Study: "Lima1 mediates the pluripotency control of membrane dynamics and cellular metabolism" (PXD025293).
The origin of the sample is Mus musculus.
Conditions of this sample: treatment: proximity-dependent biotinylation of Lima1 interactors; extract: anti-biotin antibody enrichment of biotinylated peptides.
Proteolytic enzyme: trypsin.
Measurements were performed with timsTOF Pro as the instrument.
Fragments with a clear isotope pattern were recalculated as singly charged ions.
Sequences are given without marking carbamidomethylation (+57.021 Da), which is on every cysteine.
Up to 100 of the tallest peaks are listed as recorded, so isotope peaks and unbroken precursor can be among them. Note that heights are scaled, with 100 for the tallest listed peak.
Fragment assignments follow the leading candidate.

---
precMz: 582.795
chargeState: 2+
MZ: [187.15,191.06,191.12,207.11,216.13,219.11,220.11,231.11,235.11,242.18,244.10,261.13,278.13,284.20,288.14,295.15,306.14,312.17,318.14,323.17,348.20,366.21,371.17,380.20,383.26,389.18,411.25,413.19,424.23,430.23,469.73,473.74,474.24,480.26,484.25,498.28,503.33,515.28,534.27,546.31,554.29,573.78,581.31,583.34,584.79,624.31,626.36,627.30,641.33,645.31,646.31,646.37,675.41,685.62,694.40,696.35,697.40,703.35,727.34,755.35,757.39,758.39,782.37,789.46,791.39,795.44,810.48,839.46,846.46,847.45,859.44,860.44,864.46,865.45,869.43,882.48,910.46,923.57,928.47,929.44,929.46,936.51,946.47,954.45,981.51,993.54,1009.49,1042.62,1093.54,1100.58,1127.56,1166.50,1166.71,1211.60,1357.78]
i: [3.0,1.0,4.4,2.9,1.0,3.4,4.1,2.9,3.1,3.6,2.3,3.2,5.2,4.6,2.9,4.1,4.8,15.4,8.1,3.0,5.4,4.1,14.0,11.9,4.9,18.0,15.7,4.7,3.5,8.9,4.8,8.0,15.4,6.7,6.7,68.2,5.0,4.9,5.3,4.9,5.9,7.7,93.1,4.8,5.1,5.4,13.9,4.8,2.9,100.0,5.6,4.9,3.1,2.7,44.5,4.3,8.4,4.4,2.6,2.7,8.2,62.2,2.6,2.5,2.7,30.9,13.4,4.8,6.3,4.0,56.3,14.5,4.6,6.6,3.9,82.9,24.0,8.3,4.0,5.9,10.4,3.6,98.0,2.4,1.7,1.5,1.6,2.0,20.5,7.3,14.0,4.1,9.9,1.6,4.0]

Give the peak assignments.
* 312.17 = y2 +HR
* 411.25 = y3 +V
* 498.28 = y4 +S
* 645.31 = y5 +M[+15.9949]
* 758.39 = y6 +I
* 859.44 = y7 +T
* 430.23 = y7(2+)
* 946.47 = y8 +S
* 473.74 = y8(2+)
* 1093.54 = y9 +F
* 219.11 = b2 +AF
* 306.14 = b3 +S
* 295.15 = y2-NH3
* 480.26 = y4-H2O
* 581.31 = y5-CH4SO
* 627.30 = y5-H2O
* 694.40 = y6-CH4SO
* 795.44 = y7-CH4SO
* 882.48 = y8-CH4SO
* 928.47 = y8-H2O
* 929.44 = y8-NH3
* 288.14 = b3-H2O
* 389.18 = b4-H2O
* 191.12 = a2
* 573.78 = parent-H2O(2+)
* 235.11 = internal-FS
* 261.13 = internal-IM[+15.9949]
* 646.31 = y5 iso1
* 860.44 = y7 iso1

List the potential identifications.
{"AFSTIM[+15.9949]SVHR": "99%"}

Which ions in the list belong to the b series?
b2 and b3.

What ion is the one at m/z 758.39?
At m/z 758.39: y6, corresponding to the last 6 residues (IMSVHR), charge 1+.

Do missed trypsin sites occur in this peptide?
Count: 0.

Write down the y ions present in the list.
y2, y3, y4, y5, y6, y7, y8 and y9.